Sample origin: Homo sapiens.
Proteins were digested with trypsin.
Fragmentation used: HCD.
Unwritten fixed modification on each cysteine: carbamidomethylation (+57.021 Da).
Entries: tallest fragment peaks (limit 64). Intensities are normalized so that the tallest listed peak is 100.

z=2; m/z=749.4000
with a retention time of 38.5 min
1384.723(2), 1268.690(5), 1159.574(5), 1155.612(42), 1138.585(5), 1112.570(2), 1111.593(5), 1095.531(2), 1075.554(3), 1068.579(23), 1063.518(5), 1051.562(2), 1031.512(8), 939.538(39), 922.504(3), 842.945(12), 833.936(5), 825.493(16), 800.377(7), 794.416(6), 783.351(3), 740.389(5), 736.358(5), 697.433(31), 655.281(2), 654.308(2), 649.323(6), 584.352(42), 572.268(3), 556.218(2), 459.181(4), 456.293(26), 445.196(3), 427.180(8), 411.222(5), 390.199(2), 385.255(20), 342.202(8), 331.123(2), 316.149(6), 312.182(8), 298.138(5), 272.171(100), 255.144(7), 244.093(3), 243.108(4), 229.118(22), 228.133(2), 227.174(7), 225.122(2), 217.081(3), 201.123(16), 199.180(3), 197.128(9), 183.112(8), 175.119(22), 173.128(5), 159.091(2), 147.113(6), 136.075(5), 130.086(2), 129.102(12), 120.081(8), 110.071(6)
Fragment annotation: 175.119 y1, 272.171 y2, 385.255 y3, 456.293 y4, 584.352 y5, 697.433 y6, 825.493 y7, 939.538 y8, 1068.579 y9, 1155.612 y10, 1268.690 y11, 229.118 b2, 342.202 b3, 800.377 b7, 255.144 y2-NH3, 922.504 y8-NH3, 1051.562 y9-NH3, 1138.585 y10-NH3, 411.222 b4-H2O, 654.308 b6-H2O, 783.351 b7-NH3, 1095.531 b10-NH3, 201.123 a2, 740.389 precursor-NH3 2+, 217.081 internal SE, 243.108 internal NQ, 244.093 internal EN, 298.138 internal DLS-H2O, 316.149 internal DLS, 331.123 internal SEN, 445.196 internal DLSE, 459.181 internal SENQ
Possible identities:
#1 LDLSENQIQAIPR as its M+1 isotope - 0.90
Mods: none | Chemical formula: C64H109N19O22 | Monoisotopic mass: 1495.7995 Da | Explained intensity: 75% | Precursor neutral mass: 1496.785 Da (M+1 peak)